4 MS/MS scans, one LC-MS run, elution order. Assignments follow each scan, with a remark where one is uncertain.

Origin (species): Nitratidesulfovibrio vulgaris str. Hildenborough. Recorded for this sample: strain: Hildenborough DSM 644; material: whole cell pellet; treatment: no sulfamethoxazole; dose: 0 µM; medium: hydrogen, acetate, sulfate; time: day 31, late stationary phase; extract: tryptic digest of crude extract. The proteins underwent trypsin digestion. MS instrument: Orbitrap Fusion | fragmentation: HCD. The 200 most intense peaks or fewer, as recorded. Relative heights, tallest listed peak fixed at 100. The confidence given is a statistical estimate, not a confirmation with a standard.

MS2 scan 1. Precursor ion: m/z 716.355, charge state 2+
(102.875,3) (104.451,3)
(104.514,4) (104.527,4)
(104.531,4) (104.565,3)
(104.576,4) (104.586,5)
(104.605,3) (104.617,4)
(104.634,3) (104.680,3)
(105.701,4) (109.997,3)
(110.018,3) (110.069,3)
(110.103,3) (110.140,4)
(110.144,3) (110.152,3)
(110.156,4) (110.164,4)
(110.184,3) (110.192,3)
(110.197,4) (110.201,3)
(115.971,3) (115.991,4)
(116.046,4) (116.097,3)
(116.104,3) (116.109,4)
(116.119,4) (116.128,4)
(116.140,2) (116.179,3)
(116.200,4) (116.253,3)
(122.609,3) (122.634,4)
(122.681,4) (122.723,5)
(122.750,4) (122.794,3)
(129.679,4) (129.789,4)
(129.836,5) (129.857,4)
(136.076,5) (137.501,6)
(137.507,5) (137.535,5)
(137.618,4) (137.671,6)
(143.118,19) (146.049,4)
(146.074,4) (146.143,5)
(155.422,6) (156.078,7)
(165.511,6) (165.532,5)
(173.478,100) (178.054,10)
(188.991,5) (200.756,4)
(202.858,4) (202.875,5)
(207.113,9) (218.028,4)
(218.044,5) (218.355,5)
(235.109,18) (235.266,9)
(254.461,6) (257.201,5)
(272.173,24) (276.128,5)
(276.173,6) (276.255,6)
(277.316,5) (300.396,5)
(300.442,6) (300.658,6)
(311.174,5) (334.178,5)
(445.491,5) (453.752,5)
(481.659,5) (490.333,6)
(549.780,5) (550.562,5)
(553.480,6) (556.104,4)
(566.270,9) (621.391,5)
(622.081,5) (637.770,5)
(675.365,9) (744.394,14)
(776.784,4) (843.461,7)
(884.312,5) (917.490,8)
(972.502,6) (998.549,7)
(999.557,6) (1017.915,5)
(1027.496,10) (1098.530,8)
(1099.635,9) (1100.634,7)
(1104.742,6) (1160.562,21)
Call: AYVAGEFKPNAGAH 30% / none of these 70%
Peak annotations: y1 +H = 156.078; y6 = 566.270; y10 = 1027.496; y11 +A = 1098.530; y11^2 = 549.780; b2 +AY = 235.109; b3 +V = 334.178; a2 = 207.113; H immonium = 110.069; Y immonium = 136.076

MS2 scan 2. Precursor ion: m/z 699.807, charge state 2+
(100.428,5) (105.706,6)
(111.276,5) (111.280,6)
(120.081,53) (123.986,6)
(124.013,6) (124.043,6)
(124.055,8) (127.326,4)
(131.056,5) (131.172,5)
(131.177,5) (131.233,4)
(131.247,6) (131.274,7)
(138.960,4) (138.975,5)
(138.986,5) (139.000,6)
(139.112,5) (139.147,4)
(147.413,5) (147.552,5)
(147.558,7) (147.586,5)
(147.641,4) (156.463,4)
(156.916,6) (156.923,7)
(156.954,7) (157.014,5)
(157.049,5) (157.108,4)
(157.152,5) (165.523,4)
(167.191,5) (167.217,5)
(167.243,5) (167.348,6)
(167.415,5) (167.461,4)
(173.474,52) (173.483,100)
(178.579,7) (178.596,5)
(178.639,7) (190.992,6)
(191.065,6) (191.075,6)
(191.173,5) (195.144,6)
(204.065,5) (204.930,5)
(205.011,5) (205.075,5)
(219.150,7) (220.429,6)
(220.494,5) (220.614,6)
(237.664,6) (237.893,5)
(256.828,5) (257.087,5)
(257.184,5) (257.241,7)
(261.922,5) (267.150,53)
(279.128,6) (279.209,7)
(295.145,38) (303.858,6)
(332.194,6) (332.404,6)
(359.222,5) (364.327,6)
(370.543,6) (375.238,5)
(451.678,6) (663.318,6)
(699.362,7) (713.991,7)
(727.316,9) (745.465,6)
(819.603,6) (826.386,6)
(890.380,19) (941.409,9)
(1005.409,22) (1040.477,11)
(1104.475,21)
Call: FFVDYSGSMAM(+15.99)K 40% / FFVDYSGSM(+15.99)AMK 30% / none of these 30%
The doubt is over which residue is modified.
Peak annotations for the leading candidate: y7 = 727.316; y8 +Y = 890.380; y9 +D = 1005.409; y10 +V = 1104.475; b2 +FF = 295.145; y7-CH4SO = 663.318; y8-CH4SO = 826.386; y9-CH4SO = 941.409; y10-CH4SO = 1040.477; a2 = 267.150; F immonium = 120.081

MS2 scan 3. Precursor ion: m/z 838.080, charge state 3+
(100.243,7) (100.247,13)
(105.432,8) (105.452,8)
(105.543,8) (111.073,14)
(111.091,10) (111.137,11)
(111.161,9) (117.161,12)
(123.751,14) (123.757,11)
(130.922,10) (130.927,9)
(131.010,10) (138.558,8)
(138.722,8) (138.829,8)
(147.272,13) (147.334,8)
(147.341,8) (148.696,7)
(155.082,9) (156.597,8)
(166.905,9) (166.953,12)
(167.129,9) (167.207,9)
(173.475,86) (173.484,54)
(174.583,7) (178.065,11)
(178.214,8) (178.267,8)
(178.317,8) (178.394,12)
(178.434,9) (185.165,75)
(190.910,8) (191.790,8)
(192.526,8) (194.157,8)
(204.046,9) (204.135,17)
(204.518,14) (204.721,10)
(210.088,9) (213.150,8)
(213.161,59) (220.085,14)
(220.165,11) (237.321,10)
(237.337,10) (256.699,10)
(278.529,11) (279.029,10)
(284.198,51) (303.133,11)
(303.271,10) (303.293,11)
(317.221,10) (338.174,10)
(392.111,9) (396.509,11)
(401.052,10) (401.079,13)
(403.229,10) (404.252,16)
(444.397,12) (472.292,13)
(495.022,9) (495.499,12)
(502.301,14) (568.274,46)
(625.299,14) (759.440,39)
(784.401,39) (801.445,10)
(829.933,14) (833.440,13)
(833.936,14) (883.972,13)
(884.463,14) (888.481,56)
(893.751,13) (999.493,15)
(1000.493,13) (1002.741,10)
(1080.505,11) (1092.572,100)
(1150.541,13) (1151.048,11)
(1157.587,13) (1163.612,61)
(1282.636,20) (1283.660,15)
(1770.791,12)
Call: VLAAC(+57.02)C(+57.02)ATVGQVGN(+0.98)VNHENISLGK 35% / VLAAC(+57.02)C(+57.02)ATVGQVGNVN(+0.98)HENISLGK 25% / VLAAC(+57.02)C(+57.02)ATVGQVGNVNHEN(+0.98)ISLGK 25% / none of these 15%
The doubt is over which residue is modified.
From protein: Large ribosomal subunit protein uL2 (rplB, Q72CH7)
Location: 184-207
Peak annotations for the leading candidate: y2 +GK = 204.135; y3 +L = 317.221; y4 +S = 404.252; y12 = 1282.636; y16^2 = 833.440; y17^2 +T = 883.972; y19^2 +C(+57.02)A = 999.493; y22^2 +AAC(+57.02) = 1150.541; b2 +VL = 213.161; b3 +A = 284.198; y10-H2O = 1092.572; a2 = 185.165; y16^2 iso1 = 833.936; y22^2 iso1 = 1151.048

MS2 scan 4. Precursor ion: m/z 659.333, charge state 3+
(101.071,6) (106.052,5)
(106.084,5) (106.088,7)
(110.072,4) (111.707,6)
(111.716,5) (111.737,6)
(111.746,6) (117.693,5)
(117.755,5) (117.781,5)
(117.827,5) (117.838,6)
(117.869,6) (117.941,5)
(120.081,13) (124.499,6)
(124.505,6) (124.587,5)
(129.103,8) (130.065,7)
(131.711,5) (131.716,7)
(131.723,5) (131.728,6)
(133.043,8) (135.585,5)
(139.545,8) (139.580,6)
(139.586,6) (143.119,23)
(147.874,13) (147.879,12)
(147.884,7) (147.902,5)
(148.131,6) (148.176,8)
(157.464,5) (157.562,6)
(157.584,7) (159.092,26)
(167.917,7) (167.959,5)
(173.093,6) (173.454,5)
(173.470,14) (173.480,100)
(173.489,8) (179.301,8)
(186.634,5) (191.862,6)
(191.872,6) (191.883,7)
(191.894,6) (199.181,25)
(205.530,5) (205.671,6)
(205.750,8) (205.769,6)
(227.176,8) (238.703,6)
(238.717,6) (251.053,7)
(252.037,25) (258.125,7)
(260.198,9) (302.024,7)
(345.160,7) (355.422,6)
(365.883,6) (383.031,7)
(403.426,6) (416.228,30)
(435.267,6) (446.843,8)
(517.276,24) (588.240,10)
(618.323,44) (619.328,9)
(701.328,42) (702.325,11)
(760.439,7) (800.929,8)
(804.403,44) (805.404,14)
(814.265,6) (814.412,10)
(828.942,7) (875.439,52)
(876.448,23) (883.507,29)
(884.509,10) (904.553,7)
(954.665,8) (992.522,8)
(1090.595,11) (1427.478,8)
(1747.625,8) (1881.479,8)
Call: (+57.02)-SSQNNLLSTVAWTTPSGR 35% / none of these 65%
Peak annotations: y4 = 416.228; y5 +T = 517.276; y6 +T = 618.323; y7 +W = 804.403; y8 +A = 875.439; b5 = 588.240; b6 +L = 701.328; b7 +L = 814.412; Q immonium = 101.071; W immonium = 159.092; y6 iso1 = 619.328; b6 iso1 = 702.325; y7 iso1 = 805.404; y8 iso1 = 876.448